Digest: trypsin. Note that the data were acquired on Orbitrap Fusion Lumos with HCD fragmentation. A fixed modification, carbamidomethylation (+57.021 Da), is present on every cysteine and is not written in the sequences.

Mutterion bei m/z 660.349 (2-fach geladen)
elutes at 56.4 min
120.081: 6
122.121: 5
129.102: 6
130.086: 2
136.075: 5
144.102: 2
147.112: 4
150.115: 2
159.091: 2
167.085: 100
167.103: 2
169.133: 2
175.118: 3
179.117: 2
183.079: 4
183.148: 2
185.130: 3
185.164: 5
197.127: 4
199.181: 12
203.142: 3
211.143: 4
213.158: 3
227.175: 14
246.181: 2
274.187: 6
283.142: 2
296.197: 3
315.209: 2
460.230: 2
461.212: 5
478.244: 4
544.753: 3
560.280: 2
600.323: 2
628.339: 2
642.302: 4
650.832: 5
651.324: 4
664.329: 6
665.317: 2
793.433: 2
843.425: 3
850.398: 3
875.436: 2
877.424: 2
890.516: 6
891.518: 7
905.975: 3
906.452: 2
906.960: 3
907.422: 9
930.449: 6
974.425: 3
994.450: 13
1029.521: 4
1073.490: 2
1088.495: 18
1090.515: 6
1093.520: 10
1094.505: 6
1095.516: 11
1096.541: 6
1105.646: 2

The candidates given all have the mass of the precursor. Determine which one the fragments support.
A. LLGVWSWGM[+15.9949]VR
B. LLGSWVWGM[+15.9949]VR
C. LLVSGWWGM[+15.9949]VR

(C)
Matched b and y ions stand at 6 for A, 6 for B and 9 for C.

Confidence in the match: 99%
Peak identities: 159.09 is immonium W, 175.12 is y1, 199.18 is a2, 227.18 is b2, 274.19 is y2, 460.23 is y4-18, 461.21 is y4-17, 478.24 is y4, 600.32 is y5-64, 664.33 is y5, 843.43 is y7-64, 850.40 is y6, 907.42 is y7, 994.45 is y8, 1029.52 is y9-64, 1093.52 is y9